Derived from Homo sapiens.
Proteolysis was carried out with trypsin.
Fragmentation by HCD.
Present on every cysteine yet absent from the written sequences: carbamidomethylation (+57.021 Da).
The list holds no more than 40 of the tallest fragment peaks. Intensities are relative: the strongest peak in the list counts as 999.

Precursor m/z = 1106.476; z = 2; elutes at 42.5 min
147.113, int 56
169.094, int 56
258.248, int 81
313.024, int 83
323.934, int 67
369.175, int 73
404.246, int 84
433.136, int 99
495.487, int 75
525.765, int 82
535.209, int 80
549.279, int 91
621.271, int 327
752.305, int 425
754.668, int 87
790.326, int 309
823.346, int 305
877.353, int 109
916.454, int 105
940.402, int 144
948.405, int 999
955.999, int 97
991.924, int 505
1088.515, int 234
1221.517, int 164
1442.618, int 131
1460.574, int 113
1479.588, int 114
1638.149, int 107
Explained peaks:
147.113	y(1)+
535.209	internal-YQQD
621.271	y(5)+
752.305	y(6)+
823.346	y(7)+
948.405	y(16)++
991.924	y(17)++
1221.517	y(10)+
1442.618	b(13)-NH3+
Top candidate: VESPGTYQQDPWAMTDEEK isolated at M+1 (prob. 0.90)
Modifications: none; Formula: C95H139N23O36S; Share of listed intensity explained: 57%; Bond coverage: 7 of 18; Taxon: Homo sapiens; Measured neutral mass: 2210.937 Da (M+1 peak); Order not fixed by the main ion series: V1-E2, P4-Q9, D10-W12, T15-E18